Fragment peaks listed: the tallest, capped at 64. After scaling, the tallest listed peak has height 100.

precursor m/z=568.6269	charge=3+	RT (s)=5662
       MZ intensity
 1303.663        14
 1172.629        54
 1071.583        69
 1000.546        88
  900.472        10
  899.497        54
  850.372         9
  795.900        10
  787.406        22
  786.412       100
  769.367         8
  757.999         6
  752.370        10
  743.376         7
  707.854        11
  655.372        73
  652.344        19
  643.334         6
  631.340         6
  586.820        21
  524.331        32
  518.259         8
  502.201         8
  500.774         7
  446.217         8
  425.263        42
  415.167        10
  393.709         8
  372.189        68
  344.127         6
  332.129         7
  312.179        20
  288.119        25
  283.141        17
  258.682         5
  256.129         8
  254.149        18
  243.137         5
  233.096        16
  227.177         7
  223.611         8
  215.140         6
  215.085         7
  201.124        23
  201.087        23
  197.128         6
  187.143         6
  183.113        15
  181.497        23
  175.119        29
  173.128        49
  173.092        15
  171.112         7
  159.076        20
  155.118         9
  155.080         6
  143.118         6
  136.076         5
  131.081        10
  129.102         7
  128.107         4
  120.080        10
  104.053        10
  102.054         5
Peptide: LSAEMTATLMMVLHR, 99%
PTMs: none | Formula: C72H126N20O21S3 | Intensity explained: 76% | Bond coverage: 13 of 14 | Protein: Rhoptry neck protein RON3 (RON3, S8EX30) | Taxon: Toxoplasma gondii | Order taken from the database: A3-E4
Annotated peaks:
mz,ion
786.412,y6
1000.546,y8
655.372,y5
1071.583,y9
1172.629,y10
899.497,y7
173.128,a2
425.263,y3
524.331,y4
175.119,y1
288.119,internal-SAE
201.124,b2
201.087,internal-AE
586.820,y10^2
159.076,internal-SA
312.179,y2
652.344,y11^2
254.149,b3-18
233.096,internal-MT
183.113,b2-18
173.092,internal-TA
1303.663,y11
707.854,y12-18^2
131.081,internal-SA-28
795.900,y14^2
104.053,imm M
393.709,y6^2
500.774,y8^2
215.085,internal-MT-18
332.129,internal-AEM
743.376,y13-18^2
155.080,internal-TA-18
197.128,internal-TL-18
643.334,y11-18^2
187.143,internal-TL-28
215.140,internal-TL
102.054,imm E

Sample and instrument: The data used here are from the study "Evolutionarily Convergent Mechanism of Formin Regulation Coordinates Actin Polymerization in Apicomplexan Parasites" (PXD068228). This sample is of Toxoplasma gondii ME49 origin. Recorded for this sample: strain: ME49; extract: in-gel tryptic digest. Digestion: trypsin. Mass spectrometer used: Orbitrap Eclipse.